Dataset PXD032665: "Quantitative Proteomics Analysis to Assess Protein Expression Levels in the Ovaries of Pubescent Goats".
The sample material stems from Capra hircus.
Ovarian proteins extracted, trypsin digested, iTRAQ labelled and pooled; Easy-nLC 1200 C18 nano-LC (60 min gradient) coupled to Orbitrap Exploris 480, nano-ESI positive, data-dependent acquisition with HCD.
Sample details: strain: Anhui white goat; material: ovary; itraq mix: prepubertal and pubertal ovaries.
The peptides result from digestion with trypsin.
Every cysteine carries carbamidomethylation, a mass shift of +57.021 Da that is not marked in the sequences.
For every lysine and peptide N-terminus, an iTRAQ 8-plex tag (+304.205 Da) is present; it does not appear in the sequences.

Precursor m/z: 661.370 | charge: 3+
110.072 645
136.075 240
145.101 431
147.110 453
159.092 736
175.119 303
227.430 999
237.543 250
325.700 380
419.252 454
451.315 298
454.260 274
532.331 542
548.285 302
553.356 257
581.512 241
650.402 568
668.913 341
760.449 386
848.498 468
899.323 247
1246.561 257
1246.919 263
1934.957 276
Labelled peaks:
y1	175.119
y5	553.356
y6	650.402
y6²⁺	325.700
y8	848.498
b1	419.252
b2	532.331
b4	760.449
W immonium	159.092
Proposed peptides:
1) NILDTSWPTPPPALR, probability 0.99
Formula: C84[13C]7H144N23[15N]O25
Share of listed intensity explained: 43%
Backbone bonds with an ion: 7 of 14
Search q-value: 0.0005
Neutral mass: 1981.088 Da
Stretches of unproven order: L3-D4, T5-W7, P8-T9, P11-L14